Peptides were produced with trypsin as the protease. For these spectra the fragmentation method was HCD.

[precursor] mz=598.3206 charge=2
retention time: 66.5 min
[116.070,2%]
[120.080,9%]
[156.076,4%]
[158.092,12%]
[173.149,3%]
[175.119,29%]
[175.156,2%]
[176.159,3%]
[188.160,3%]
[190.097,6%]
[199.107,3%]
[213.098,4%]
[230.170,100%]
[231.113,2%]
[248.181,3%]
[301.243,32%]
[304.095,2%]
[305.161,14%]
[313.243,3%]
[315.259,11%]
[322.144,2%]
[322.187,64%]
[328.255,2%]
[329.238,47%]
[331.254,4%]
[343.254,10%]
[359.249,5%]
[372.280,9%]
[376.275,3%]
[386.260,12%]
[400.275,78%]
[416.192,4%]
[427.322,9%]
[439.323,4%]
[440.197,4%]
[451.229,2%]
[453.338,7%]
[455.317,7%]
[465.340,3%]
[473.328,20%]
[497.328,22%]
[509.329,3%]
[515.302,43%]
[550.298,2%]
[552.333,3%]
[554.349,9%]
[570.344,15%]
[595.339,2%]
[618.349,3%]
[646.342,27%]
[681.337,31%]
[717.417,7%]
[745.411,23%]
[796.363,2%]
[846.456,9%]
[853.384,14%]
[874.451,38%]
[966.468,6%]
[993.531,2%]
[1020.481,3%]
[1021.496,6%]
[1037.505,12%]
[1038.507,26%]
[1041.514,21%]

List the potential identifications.
#1 [+229.1629]-IGDMVEFR (99%)

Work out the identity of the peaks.
m/z 120.08: imm. F
m/z 158.09: y1-NH3
m/z 175.12: y1
m/z 230.17: tag ion
m/z 304.10: internal GDM
m/z 305.16: y2-NH3
m/z 315.26: a1
m/z 322.19: y2
m/z 343.25: b1
m/z 372.28: a2
m/z 400.28: b2
m/z 451.23: y3
m/z 515.30: b3
m/z 550.30: y4
m/z 618.35: a4
m/z 646.34: b4
m/z 681.34: y5
m/z 717.42: a5
m/z 745.41: b5
m/z 796.36: y6
m/z 846.46: a6
m/z 853.38: y7
m/z 874.45: b6

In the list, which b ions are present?
b1, b2, b3, b4, b5 and b6.

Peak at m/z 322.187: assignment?
The peak at m/z 322.187 is the ion y2, which here means the last 2 residues (FR), charge 1+.

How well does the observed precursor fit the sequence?
The calculated m/z is 598.3208, so the error is -0.3 ppm.

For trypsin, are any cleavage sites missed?
Missed cleavages: none.